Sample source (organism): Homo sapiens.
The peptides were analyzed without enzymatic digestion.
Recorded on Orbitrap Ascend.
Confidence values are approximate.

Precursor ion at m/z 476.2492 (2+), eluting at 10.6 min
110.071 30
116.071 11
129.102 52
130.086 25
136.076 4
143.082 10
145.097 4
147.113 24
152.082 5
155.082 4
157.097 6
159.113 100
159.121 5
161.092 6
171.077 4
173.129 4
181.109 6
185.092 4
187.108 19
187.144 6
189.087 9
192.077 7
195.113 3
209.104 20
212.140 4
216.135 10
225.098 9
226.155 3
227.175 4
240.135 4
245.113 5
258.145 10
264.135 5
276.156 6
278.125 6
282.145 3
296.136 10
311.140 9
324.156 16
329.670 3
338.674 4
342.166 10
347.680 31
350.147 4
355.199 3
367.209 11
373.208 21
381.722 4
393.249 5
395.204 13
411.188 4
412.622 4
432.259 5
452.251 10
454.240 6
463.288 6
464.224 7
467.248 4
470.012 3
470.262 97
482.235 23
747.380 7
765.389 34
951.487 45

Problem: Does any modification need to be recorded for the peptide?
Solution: None.

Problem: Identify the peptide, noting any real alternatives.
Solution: SVAHSPPEK
Probability: 0.99

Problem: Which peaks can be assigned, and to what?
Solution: {"110.071": "H immonium", "129.102": "y1-H2O", "130.086": "y1-NH3", "147.113": "y1", "157.097": "int. SP-CO", "159.113": "a2", "181.109": "int. AH-CO", "185.092": "int. SP", "187.108": "b2", "195.113": "int. PP", "209.104": "int. AH", "225.098": "int. HS", "240.135": "b3-H2O", "258.145": "b3", "264.135": "int. SPP-H2O", "276.156": "y2", "278.125": "int. AHS-H2O", "282.145": "int. SPP", "296.136": "int. AHS", "324.156": "int. PPE", "329.670": "b7-H2O 2+", "338.674": "b7 2+", "347.680": "y6 2+", "355.199": "y3-H2O", "367.209": "a4", "373.208": "y3", "395.204": "b4", "411.188": "int. SPPE", "452.251": "y4-H2O", "454.240": "a5", "464.224": "b5-H2O", "467.248": "precursor-H2O 2+", "470.262": "y4", "482.235": "b5", "747.380": "y7-H2O", "765.389": "y7", "951.487": "precursor"}

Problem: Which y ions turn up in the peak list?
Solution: y1, y2, y3, y4, y6 and y7.

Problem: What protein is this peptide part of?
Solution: Uncharacterized protein C15orf39 (C15orf39, Q6ZRI6), residues 781 to 789.